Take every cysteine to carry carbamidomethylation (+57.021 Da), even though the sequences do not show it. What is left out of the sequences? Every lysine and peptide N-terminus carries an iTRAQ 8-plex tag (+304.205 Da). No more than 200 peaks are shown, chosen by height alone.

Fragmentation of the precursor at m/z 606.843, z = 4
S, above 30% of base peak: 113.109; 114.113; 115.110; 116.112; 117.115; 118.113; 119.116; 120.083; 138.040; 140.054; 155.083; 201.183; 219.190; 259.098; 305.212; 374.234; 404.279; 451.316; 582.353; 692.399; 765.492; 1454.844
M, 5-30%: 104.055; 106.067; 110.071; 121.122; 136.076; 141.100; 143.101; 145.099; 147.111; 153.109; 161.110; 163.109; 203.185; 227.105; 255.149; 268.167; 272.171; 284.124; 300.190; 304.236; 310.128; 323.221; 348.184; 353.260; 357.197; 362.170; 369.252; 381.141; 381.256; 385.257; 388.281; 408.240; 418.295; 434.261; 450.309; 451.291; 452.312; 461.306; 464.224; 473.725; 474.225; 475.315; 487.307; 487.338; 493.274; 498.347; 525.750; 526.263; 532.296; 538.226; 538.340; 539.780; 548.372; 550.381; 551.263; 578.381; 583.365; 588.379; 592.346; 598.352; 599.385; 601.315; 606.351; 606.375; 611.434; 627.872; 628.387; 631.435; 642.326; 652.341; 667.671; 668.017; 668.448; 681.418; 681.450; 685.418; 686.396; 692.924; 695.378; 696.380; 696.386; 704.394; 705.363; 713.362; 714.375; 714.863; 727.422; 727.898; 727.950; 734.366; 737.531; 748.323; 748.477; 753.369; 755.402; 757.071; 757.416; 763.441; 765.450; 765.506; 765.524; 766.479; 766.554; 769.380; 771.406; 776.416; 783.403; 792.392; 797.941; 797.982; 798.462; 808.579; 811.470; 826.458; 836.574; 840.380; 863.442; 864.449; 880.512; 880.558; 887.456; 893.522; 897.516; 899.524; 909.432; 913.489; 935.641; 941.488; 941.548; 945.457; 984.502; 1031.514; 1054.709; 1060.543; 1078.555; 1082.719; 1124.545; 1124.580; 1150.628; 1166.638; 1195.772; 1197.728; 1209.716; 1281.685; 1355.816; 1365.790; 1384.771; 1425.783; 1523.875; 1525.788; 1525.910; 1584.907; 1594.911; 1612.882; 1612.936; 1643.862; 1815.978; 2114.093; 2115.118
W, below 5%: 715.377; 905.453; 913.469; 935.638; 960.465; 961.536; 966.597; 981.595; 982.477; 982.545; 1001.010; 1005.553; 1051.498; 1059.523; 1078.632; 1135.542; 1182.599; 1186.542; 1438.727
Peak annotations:
- 104.055: M immonium
- 113.109: reporter
- 114.113: reporter
- 115.110: reporter
- 116.112: reporter
- 117.115: reporter
- 118.113: reporter
- 119.116: reporter
- 121.122: reporter
- 305.212: cleaved tag
- 362.170: internal VFD
- 369.252: b1++
- 451.316: y1
- 582.353: y2
- 599.385: b5++
- 627.872: b6++
- 681.418: y3
- 692.399: b7++
- 763.441: b9++
- 797.941: b10-H2O++
- 798.462: b10-NH3++
- 808.579: a2
- 836.574: b2
- 913.489: b12-NH3++
- 935.641: b3
- 1054.709: a4
- 1082.719: b4
- 1197.728: b5
- 1365.790: b7-H2O
- 1454.844: b8
- 1584.907: a10
- 1594.911: b10-H2O
- 1612.936: b10
Sequences that fit:
1. KVVFDGEAASMVMK	high
Chemical formula: C87[13C]21H182N25[15N]3O29S2; Organism: Arachis hypogaea

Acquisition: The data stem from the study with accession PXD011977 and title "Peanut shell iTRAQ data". In terms of species, the sample is from Arachis hypogaea. Sample conditions: run type: fraction series; material: shell; extract: high-pH reversed-phase peptide fraction; itraq channels: mixed treatment conditions. Proteins were subjected to digestion with trypsin. Instrument: TripleTOF 5600.